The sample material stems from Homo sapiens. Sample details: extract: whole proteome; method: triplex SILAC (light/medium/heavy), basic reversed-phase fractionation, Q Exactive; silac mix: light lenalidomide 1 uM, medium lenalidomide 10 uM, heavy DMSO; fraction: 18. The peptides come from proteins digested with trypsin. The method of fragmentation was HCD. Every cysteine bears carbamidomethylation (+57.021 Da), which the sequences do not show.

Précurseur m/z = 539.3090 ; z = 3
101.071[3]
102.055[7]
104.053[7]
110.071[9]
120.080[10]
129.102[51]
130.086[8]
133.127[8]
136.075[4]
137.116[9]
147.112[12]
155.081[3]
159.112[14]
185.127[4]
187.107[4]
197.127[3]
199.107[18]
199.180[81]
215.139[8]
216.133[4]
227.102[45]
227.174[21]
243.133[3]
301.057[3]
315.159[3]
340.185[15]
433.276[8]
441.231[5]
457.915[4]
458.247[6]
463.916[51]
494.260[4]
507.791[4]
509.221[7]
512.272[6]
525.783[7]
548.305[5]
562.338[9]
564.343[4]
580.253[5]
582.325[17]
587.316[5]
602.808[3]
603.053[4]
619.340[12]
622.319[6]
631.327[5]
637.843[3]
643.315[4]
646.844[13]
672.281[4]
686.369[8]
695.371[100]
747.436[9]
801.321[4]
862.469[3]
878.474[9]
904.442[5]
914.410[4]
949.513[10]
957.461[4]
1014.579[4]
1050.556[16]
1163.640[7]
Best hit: IIPEITAMKADASKK [highly likely, 90%]
Molecular formula: C71H126N18O22S; Precursor mass error: +2.3 ppm; Intensity explained: 77%; Backbone bonds with an ion: 11 of 14; Stretches of unproven order: A12-K14
Interpreted peaks:
mz,ion
102.06,E immonium
104.05,M immonium
129.10,y1-H2O
130.09,y1-NH3
147.11,y1
197.13,internal-IT-H2O
199.11,internal-PE-CO
199.18,a2
215.14,internal-IT
216.13,internal-SK
227.10,internal-PE
227.17,b2
243.13,internal-EI
340.19,internal-IPE
433.28,y4
441.23,internal-PEIT
463.92,y13+++
512.27,internal-PEITA
525.78,y10++
548.31,y5
582.33,y11++
619.34,y6
637.84,y12-H2O++
643.32,internal-PEITAM
646.84,y12++
686.37,y13-H2O++
695.37,y13++
747.44,y7
878.47,y8
949.51,y9
1050.56,y10
1163.64,y11